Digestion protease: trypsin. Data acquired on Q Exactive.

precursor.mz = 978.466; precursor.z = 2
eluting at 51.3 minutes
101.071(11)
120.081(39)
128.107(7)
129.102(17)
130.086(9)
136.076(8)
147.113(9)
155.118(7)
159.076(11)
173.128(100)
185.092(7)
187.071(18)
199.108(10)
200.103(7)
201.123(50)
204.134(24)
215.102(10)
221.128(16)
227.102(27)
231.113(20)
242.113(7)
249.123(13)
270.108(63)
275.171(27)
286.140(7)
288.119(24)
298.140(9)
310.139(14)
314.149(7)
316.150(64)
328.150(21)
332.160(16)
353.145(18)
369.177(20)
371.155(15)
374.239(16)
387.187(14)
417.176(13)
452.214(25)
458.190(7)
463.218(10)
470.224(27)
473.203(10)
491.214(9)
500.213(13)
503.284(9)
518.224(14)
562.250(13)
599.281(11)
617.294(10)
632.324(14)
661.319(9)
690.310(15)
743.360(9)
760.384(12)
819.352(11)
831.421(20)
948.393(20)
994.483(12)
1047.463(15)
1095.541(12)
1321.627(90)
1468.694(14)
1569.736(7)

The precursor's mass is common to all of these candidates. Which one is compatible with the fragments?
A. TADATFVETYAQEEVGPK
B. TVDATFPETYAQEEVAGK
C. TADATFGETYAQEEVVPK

Answer: B
Counting the matched b and y ions gives 2 for A, 17 for B and 2 for C.

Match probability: 99%
Explained peaks: 173.13 (a2), 1321.63 (y12), 316.15 (b3), 270.11 (internal-DAT-H2O), 201.12 (b2), 120.08 (F immonium), 470.22 (b5-H2O), 275.17 (y3), 227.10 (internal-PE), 288.12 (internal-DAT), 204.13 (y2), 328.15 (internal-PET), 369.18 (b4-H2O), 231.11 (internal-TF-H2O), 831.42 (y8), 187.07 (internal-DA), 129.10 (y1-H2O), 374.24 (y4), 221.13 (internal-TF-CO), 690.31 (internal-PETYAQ), 387.19 (b4), 632.32 (y6), 310.14 (internal-PET-H2O), 1468.69 (y13), 249.12 (internal-TF), 562.25 (internal-PETYA), 760.38 (y7), 994.48 (y9), 1095.54 (y10), 101.07 (Q immonium), 159.08 (internal-DA-CO), 199.11 (internal-PE-CO), 617.29 (b6-H2O), 215.10 (internal-VD), 503.28 (y5), 147.11 (y1), 743.36 (y7-NH3), 491.21 (internal-PETY), 661.32 (y12(2+)), 298.14 (b3-H2O), 130.09 (y1-NH3), 136.08 (Y immonium), 286.14 (internal-VDA), 1569.74 (y14), 458.19 (internal-AQEE), 200.10 (internal-AQ)